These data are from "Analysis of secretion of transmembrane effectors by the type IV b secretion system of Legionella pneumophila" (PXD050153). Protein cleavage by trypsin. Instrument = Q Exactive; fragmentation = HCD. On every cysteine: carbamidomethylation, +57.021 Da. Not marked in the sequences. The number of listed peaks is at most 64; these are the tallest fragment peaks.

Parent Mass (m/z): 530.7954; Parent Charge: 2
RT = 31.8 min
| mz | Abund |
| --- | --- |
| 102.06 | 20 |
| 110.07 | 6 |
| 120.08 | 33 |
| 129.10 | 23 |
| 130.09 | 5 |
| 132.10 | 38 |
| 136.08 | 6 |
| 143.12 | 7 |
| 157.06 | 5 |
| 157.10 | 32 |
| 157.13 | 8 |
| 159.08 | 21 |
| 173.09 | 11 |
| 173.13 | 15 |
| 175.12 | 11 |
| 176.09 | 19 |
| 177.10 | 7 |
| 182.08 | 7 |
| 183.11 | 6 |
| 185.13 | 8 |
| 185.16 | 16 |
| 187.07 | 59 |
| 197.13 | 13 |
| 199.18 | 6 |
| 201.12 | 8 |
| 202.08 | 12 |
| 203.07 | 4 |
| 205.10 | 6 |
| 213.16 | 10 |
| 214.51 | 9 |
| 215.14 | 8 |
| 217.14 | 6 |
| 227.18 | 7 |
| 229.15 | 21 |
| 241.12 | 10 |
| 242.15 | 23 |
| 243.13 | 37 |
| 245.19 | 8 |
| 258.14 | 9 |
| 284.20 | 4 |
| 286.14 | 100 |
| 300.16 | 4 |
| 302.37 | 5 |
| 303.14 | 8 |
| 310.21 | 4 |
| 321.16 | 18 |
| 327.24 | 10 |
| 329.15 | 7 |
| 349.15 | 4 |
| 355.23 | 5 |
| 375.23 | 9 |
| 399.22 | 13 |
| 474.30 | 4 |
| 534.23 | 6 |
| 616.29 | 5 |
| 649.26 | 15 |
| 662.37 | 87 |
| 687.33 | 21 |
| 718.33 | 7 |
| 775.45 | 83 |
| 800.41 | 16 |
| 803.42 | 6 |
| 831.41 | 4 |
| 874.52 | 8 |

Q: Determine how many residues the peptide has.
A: Number of residues: 10.

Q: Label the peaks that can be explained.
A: 175.12: y1+; 375.23: y3+; 474.30: y4+; 662.37: y6+; 775.45: y7+; 874.52: y8+; 187.07: b2+; 286.14: b3+; 399.22: b4+; 159.08: a2+; 258.14: a3+; 284.20: internal AVI

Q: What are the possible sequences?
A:
1. DAVIMGVISR: 99%

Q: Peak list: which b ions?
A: b2, b3 and b4.

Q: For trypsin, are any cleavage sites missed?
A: Missed cleavages: none.

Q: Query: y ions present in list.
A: y1, y3, y4, y6, y7 and y8.